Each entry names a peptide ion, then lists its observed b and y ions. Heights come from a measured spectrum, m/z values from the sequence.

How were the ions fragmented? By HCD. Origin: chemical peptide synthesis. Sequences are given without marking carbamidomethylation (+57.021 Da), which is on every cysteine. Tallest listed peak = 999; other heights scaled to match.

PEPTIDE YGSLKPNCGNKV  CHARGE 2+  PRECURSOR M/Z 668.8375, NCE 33
221.092 [280] b(2)
246.181 [170] y(2)
308.124 [559] b(3)
360.224 [30] y(3)
417.246 [30] y(4)
421.208 [100] b(4)
458.737 [30] y(8)^2+
549.303 [60] b(5)
558.795 [40] y(10)^2+
577.276 [60] y(5)
587.306 [100] y(11)^2+
691.319 [50] y(6)
760.399 [30] b(7)
788.372 [999] y(7)
916.467 [260] y(8)
920.429 [40] b(8)
977.451 [70] b(9)
1029.551 [30] y(9)
1091.494 [180] b(10)
1173.604 [50] y(11)

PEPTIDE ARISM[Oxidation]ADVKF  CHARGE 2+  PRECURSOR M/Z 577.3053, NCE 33
166.086 [90] y(1)
228.146 [30] b(2)
288.152 [20] b(5)^2+
294.181 [240] y(2)
323.671 [10] b(6)^2+
381.184 [60] b(7)^2+
393.250 [100] y(3)
494.766 [50] b(9)^2+
575.297 [40] b(5)
646.334 [50] b(6)
761.361 [999] b(7)
860.429 [420] b(8)
988.524 [20] b(9)

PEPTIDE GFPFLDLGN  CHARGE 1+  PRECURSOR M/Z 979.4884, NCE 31
133.061 [150] y(1)
190.082 [170] y(2)
302.150 [549] b(3)
303.166 [150] y(3)
418.193 [110] y(4)
449.218 [260] b(4)
531.277 [190] y(5)
562.302 [370] b(5)
677.329 [260] b(6)
775.398 [999] y(7)
790.413 [150] b(7)

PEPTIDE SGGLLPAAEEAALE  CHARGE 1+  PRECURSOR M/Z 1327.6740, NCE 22
315.166 [20] b(4)
428.250 [50] b(5)
525.303 [20] b(6)
596.340 [70] b(7)
661.304 [10] y(6)
667.377 [160] b(8)
732.341 [40] y(7)
796.420 [170] b(9)
900.431 [939] y(9)
925.463 [250] b(10)
996.500 [490] b(11)
1013.515 [130] y(10)
1067.537 [999] b(12)
1180.621 [899] b(13)
1183.620 [20] y(12)

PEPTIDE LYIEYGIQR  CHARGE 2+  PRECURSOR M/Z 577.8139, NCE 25
175.119 [40] y(1)
277.155 [889] b(2)
303.178 [50] y(2)
390.239 [120] b(3)
416.262 [40] y(3)
439.740 [160] y(7)^2+
473.283 [310] y(4)
519.281 [100] b(4)
521.272 [60] y(8)^2+
636.346 [519] y(5)
682.345 [20] b(5)
739.366 [10] b(6)
765.389 [659] y(6)
878.473 [999] y(7)
1041.536 [110] y(8)

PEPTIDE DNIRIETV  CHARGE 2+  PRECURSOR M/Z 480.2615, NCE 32
118.086 [679] y(1)
219.134 [490] y(2)
230.077 [360] b(2)
250.135 [10] b(4)^2+
343.161 [70] b(3)
421.722 [20] b(7)^2+
499.262 [360] b(4)
612.346 [170] b(5)
617.362 [340] y(5)
730.446 [350] y(6)
741.389 [999] b(6)
842.437 [400] b(7)
844.489 [40] y(7)

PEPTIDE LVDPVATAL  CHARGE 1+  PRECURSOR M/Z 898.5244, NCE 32
203.139 [175] y(2)
213.160 [158] b(2)
304.187 [88] y(3)
328.187 [911] b(3)
375.224 [158] y(4)
425.239 [683] b(4)
524.308 [543] b(5)
571.345 [999] y(6)
595.345 [719] b(6)
686.372 [105] y(7)
696.393 [386] b(7)
767.430 [315] b(8)

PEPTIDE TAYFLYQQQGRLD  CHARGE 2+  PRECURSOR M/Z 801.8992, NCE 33
134.045 [50] y(1)
173.092 [240] b(2)
336.155 [509] b(3)
403.230 [40] y(3)
460.251 [200] y(4)
483.224 [170] b(4)
588.310 [160] y(5)
596.308 [60] b(5)
716.369 [230] y(6)
844.427 [430] y(7)
1007.490 [999] y(8)
1120.575 [549] y(9)
1267.643 [410] y(10)
1430.706 [90] y(11)

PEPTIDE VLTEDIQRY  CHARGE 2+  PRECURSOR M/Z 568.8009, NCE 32
213.160 [220] b(2)
314.207 [30] b(3)
338.182 [40] y(2)
466.241 [110] y(3)
579.325 [200] y(4)
694.352 [330] y(5)
823.394 [260] y(6)
924.442 [999] y(7)
1037.526 [120] y(8)